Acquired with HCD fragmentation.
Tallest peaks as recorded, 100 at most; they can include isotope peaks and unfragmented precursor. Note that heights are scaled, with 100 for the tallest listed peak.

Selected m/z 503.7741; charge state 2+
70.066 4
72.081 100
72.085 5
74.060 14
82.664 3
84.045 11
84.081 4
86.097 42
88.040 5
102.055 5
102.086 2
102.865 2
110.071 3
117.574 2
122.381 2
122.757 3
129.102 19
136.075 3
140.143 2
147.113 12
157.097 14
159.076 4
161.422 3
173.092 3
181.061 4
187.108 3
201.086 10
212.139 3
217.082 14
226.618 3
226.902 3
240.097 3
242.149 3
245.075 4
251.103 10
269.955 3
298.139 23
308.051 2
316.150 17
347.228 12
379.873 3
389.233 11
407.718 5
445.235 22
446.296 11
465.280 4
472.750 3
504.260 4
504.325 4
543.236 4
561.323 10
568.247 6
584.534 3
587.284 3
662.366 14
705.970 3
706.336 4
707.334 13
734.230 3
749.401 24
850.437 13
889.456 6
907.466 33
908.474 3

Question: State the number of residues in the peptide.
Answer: A total of 10 residues.

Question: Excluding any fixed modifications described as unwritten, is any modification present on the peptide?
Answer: No modification to report.

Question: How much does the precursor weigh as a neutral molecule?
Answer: Multiplying (m/z − 1.00728) by 2 gives a neutral mass of 1005.534 Da.

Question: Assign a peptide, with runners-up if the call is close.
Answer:
* VGTSTDVSLK | firm

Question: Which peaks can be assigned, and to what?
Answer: y1 +K at 147.113, y3 +SL at 347.228, y4 +V at 446.296, y5 +D at 561.323, y6 +T at 662.366, y7 +S at 749.401, y8 +T at 850.437, y9 +G at 907.466, b2 +VG at 157.097, y9-H2O at 889.456, y9-H2O++ at 445.235, b6-H2O at 543.236, a2 at 129.102, internal GT at 159.076, internal VS at 187.108, internal TD at 217.082, internal TDV-H2O at 298.139, internal TDV at 316.150, imm(V) at 72.081, imm(T) at 74.060, imm(K-NH3) at 84.081, imm(L/I) at 86.097, imm(D) at 88.040, y9 M+1 at 908.474

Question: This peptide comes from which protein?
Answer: Filamin-C (FLNC, Q14315), residues 1959 to 1968.

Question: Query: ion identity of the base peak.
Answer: Peak at m/z 72.081, assigned imm(V): the immonium ion of valine.

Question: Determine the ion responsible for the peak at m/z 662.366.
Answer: m/z 662.366, ion y6, the last 6 residues (TDVSLK), charge 1+.